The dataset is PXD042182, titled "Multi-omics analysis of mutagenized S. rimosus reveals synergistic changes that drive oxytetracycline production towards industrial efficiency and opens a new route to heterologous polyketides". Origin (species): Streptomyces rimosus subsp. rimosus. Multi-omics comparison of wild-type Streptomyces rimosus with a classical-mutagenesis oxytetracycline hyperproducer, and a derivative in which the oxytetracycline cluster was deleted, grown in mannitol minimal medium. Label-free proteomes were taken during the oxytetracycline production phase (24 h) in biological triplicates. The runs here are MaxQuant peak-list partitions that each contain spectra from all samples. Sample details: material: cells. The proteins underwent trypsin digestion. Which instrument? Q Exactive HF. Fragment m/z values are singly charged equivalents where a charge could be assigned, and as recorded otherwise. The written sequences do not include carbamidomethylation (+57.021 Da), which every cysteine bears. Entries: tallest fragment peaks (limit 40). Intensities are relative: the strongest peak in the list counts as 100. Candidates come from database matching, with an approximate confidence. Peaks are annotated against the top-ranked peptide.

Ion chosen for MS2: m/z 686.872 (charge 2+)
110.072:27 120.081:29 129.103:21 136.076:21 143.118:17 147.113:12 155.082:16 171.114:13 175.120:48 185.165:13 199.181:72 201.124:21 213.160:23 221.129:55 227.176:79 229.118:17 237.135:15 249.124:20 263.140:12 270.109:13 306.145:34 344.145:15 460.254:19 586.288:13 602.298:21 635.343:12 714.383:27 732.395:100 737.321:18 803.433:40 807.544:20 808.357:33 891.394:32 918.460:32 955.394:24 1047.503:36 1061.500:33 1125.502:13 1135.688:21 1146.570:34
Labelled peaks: 129.10 y1-H2O | 136.08 immonium Y | 147.11 y1 | 185.17 internal LV-CO | 199.18 a2 | 201.12 internal VE-CO | 213.16 internal LV | 227.18 b2 | 229.12 internal VE | 344.15 internal VED | 586.29 internal PPDYI | 635.34 y5 | 714.38 y6-H2O | 732.40 y6 | 803.43 y7 | 918.46 y8 | 1047.50 y9 | 1146.57 y10
Putative peptide: ILVEDAPPDYIK, confident
Molecular formula: C64H101N13O20
Matched intensity: 53%
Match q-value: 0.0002
Species: Streptomyces rimosus
Precursor neutral mass: 1371.729 Da